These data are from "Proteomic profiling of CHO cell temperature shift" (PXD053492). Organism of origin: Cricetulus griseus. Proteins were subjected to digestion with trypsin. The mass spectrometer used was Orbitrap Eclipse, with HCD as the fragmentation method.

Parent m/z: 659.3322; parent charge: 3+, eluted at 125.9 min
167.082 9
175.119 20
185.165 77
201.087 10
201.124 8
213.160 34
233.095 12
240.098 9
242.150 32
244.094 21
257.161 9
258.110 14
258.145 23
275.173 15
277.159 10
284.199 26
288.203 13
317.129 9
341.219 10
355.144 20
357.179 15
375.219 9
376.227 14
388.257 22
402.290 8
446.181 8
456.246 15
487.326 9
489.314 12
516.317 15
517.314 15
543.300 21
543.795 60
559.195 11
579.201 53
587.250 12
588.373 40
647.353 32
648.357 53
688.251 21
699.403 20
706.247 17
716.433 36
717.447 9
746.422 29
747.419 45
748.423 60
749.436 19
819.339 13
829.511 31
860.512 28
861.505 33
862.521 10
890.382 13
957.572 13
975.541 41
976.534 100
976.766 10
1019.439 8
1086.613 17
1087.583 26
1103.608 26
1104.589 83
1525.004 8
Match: EMGMQELAEQLQTVIQK
Confidence in the match: very high
Mods: none | Intensity explained: 22% | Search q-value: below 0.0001 | Protein: Apoptosis-associated speck-like protein containing a CARD (LOC100757158, A0A061IB78) | Residues: 73-89 | Taxon: Cricetulus griseus | Neutral mass: 1974.975 Da
Peak identities: 275.173 = y2 | 388.257 = y3 | 487.326 = y4 | 588.373 = y5 | 716.433 = y6 | 829.511 = y7 | 957.572 = y8 | 1086.613 = y9 | 706.247 = b6 | 819.339 = b7 | 890.382 = b8 | 257.161 = y2-H2O | 258.145 = y2-NH3 | 699.403 = y6-NH3 | 559.195 = b5-H2O | 688.251 = b6-H2O | 233.095 = a2 | 317.129 = internal GMQ | 341.219 = internal VIQ